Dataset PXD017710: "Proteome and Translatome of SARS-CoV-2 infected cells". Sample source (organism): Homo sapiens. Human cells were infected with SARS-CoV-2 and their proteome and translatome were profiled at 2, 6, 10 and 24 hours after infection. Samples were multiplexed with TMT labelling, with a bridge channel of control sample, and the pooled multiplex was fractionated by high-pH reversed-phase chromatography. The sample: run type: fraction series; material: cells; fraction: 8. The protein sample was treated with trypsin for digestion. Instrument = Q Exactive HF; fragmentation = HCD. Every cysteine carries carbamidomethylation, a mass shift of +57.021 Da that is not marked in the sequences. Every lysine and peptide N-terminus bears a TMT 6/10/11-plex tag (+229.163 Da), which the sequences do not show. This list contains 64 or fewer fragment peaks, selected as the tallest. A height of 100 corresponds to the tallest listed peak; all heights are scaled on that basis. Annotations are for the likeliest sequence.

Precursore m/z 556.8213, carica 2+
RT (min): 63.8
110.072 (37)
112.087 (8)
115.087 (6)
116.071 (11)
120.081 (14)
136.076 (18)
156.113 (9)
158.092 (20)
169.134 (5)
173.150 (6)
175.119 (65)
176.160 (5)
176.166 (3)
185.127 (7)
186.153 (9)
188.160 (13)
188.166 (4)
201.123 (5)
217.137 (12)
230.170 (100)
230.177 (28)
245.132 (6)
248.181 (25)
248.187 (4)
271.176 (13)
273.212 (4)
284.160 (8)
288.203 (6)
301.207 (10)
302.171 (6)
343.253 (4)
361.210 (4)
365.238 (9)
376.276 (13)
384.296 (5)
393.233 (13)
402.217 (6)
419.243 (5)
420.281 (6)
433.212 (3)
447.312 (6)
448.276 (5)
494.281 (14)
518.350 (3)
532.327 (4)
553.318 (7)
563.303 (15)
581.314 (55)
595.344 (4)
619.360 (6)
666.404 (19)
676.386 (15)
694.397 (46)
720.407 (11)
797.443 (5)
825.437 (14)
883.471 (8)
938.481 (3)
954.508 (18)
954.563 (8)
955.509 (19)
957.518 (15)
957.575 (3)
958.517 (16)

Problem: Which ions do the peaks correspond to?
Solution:
m/z 175.119: y1
m/z 288.203: y2
m/z 419.243: y3
m/z 532.327: y4
m/z 619.360: y5
m/z 720.407: y6
m/z 393.233: b1
m/z 494.281: b2
m/z 581.314: b3
m/z 694.397: b4
m/z 825.437: b5
m/z 158.092: y1-NH3
m/z 271.176: y2-NH3
m/z 402.217: y3-NH3
m/z 563.303: b3-H2O
m/z 676.386: b4-H2O
m/z 365.238: a1
m/z 553.318: a3
m/z 666.404: a4
m/z 797.443: a5
m/z 201.123: int. SL
m/z 217.137: int. LM-CO
m/z 245.132: int. LM
m/z 284.160: int. TSL-H2O
m/z 302.171: int. TSL
m/z 433.212: int. TSLM
m/z 112.087: immonium R-NH3
m/z 136.076: immonium Y
m/z 230.170: cleaved tag

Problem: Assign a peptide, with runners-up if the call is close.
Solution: YTSLMLR (almost certain, 99%)

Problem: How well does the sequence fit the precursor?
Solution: By calculation the m/z is 556.8204, which means an error of +1.6 ppm.